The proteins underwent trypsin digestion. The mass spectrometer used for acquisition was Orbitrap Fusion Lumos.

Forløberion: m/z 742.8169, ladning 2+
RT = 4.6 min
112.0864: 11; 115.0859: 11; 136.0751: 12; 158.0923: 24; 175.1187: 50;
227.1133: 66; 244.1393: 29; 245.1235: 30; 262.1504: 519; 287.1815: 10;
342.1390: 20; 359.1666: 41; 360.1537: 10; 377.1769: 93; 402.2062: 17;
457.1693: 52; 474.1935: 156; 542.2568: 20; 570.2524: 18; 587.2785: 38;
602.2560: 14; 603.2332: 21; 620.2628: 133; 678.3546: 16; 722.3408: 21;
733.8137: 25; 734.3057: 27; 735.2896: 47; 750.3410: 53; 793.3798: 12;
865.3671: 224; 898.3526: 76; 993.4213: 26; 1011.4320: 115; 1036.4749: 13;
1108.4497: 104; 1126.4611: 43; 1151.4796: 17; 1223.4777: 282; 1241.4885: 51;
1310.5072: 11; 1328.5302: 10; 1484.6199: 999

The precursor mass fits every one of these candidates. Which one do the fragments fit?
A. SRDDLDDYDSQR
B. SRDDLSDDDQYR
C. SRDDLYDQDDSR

C.

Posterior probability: 99%
Fragment annotation: y_1 = 175.1187; y_2 = 262.1504; y_3 = 377.1769; y_5 = 620.2628; y_6 = 735.2896; y_7 = 898.3526; y_8 = 1011.4320; y_9 = 1126.4611; y_10 = 1241.4885; b_2 = 244.1393; b_3 = 359.1666; b_4 = 474.1935; b_5 = 587.2785; b_6 = 750.3410; b_7 = 865.3671; b_8 = 993.4213; b_9 = 1108.4497; b_10 = 1223.4777; b_11 = 1310.5072; y_1-NH3 = 158.0923; y_2-NH3 = 245.1235; y_3-NH3 = 360.1537; y_5-H2O = 602.2560; y_5-NH3 = 603.2332; b_2-NH3 = 227.1133; b_3-NH3 = 342.1390; b_4-NH3 = 457.1693; b_5-NH3 = 570.2524; a_6 = 722.3408; parent-H2O++ = 733.8137; parent-NH3++ = 734.3057; parent = 1484.6199; immonium R-NH3 = 112.0864; immonium Y = 136.0751